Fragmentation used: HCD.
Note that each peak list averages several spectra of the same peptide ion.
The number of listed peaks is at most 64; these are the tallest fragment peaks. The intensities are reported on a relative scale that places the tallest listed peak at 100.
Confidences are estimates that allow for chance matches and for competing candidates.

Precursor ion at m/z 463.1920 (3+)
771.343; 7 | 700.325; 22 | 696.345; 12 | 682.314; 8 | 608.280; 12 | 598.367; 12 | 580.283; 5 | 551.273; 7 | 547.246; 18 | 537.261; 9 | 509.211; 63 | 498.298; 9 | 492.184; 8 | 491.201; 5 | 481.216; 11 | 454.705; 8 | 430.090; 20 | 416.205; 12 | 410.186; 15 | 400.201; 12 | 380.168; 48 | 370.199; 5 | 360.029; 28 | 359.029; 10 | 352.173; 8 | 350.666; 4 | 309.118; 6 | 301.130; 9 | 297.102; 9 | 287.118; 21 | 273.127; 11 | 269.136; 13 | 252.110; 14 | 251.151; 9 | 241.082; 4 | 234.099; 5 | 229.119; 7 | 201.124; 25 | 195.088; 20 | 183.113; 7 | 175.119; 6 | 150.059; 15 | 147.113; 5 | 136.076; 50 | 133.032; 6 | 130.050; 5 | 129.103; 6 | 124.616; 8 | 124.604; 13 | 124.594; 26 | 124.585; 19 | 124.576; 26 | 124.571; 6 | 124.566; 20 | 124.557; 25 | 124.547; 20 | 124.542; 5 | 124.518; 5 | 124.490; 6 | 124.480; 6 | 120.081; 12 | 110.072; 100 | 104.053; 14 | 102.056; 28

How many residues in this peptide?
The peptide has 11 residues.

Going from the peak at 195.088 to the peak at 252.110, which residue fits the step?
Spacing 57.022 -> glycine (G), residue mass 57.021.

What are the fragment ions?
y1 +M (150.059), y4++ +HIH(ph) (309.118), b2 +HG (195.088), b3 +G (252.110), b4 +Q (380.168), b5 +E (509.211), b6 +V (608.280), b7 +Y (771.343), b8++ +H (454.705), b3-H2O (234.099), b5-H2O (491.201), b5-NH3 (492.184), a4 (352.173), a5 (481.216), a6 (580.283), internal VYH (400.201), Imm-E (102.056), Imm-M (104.053), Imm-H (110.072), Imm-Y (136.076)

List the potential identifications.
1. HGGQEVYHIH(ph)M | 0.99

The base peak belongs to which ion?
Ion Imm-H is the peak at m/z 110.072: the immonium ion of histidine.

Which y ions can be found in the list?
y1 and y4.